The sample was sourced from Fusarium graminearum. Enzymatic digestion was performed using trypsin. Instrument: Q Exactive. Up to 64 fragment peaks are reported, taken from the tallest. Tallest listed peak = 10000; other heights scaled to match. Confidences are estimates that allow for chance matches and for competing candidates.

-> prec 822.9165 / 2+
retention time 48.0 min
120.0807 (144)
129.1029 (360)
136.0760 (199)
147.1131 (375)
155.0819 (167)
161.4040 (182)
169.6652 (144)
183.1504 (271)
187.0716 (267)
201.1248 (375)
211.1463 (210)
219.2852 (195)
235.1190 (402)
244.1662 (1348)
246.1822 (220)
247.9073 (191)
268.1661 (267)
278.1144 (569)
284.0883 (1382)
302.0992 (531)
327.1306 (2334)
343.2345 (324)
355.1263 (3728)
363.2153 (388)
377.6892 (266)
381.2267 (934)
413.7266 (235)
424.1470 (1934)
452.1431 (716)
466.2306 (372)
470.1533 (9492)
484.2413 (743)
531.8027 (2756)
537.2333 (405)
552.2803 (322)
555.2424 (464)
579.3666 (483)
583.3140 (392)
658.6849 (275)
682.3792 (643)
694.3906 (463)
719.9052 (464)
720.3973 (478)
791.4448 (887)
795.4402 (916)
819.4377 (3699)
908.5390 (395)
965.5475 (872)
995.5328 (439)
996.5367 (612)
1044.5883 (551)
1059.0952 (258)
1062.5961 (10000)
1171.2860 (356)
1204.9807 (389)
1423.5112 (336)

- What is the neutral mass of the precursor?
  From (m/z − 1.00728) × 2 we get 1643.818 Da.

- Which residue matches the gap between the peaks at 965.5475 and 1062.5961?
  The step is 97.0486; proline (P) has residue mass 97.0528 and matches it.

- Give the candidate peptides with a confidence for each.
  [Gln->pyro-Glu]-QGDADIPGLTDVVHPK
Posterior probability: 0.99

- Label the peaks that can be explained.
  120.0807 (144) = n/a
129.1029 (360) = y1-H2O
136.0760 (199) = n/a
147.1131 (375) = y1
155.0819 (167) = internal PG
161.4040 (182) = n/a
169.6652 (144) = n/a
183.1504 (271) = internal IP-CO
187.0716 (267) = internal DA
201.1248 (375) = n/a
211.1463 (210) = internal IP
219.2852 (195) = n/a
235.1190 (402) = internal HP
244.1662 (1348) = y2
246.1822 (220) = n/a
247.9073 (191) = n/a
268.1661 (267) = internal IPG
278.1144 (569) = n/a
284.0883 (1382) = b3
302.0992 (531) = internal DAD
327.1306 (2334) = a4
343.2345 (324) = n/a
355.1263 (3728) = b4
363.2153 (388) = y3-H2O
377.6892 (266) = n/a
381.2267 (934) = y3
413.7266 (235) = n/a
424.1470 (1934) = n/a
452.1431 (716) = b5-H2O
466.2306 (372) = n/a
470.1533 (9492) = b5
484.2413 (743) = internal PGLTD
531.8027 (2756) = y10^2+
537.2333 (405) = n/a
552.2803 (322) = n/a
555.2424 (464) = n/a
579.3666 (483) = y5
583.3140 (392) = internal PGLTDV
658.6849 (275) = n/a
682.3792 (643) = n/a
694.3906 (463) = y6
719.9052 (464) = n/a
720.3973 (478) = n/a
791.4448 (887) = n/a
795.4402 (916) = y7
819.4377 (3699) = n/a
908.5390 (395) = n/a
965.5475 (872) = y9
995.5328 (439) = n/a
996.5367 (612) = n/a
1044.5883 (551) = y10-H2O
1059.0952 (258) = n/a
1062.5961 (10000) = y10
1171.2860 (356) = n/a
1204.9807 (389) = n/a
1423.5112 (336) = n/a